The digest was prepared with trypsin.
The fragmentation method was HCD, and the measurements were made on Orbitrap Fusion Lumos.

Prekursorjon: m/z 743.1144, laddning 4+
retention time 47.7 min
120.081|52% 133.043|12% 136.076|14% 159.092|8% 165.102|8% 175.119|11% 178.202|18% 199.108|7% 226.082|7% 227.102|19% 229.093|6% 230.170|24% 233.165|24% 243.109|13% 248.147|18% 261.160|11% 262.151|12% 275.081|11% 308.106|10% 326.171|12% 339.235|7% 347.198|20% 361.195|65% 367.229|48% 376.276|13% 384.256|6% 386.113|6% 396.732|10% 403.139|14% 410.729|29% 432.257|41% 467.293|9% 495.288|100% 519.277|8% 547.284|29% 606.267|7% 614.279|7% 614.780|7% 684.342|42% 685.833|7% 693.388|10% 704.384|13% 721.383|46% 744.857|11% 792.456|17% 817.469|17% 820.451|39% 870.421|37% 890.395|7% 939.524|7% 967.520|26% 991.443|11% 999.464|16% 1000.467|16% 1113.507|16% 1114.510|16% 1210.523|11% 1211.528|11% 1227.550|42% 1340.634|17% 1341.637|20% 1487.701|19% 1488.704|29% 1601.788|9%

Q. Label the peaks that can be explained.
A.
175.119  y1
262.151  y2
432.257  y4
547.284  y5
684.342  y6
870.421  y7
999.464  y8
1113.507  y9
1227.550  y10
614.279  y10 2+
1340.634  y11
1487.701  y12
367.229  b1
495.288  b2
248.147  b2 2+
721.383  b4
361.195  b4 2+
820.451  b5
410.729  b5 2+
967.520  b6
1210.523  y10-NH3
339.235  a1
467.293  a2
693.388  a4
792.456  a5
939.524  a6
199.108  internal PE-CO
227.102  internal PE
229.093  internal NN
233.165  internal IF-CO
243.109  internal NQ
261.160  internal IF
275.081  internal C(cam)N
308.106  internal FC(cam)
326.171  internal PEV
403.139  internal C(cam)NQ
120.081  imm. F
133.043  imm. C(cam)
159.092  imm. W
230.170  intact tag
614.780  y10 2+ M+1
1000.467  y8 M+1
1114.510  y9 M+1
1211.528  y10-NH3 M+1
1341.637  y11 M+1
1488.704  y12 M+1

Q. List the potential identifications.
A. (tmt)-HQPEVFC(cam)NQIFINNEWHDAVSR (0.99)

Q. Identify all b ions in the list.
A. b1, b2, b4, b5 and b6.

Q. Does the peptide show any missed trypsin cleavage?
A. None present.

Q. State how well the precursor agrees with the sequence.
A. We calculate m/z 743.1133, so the error is +1.5 ppm.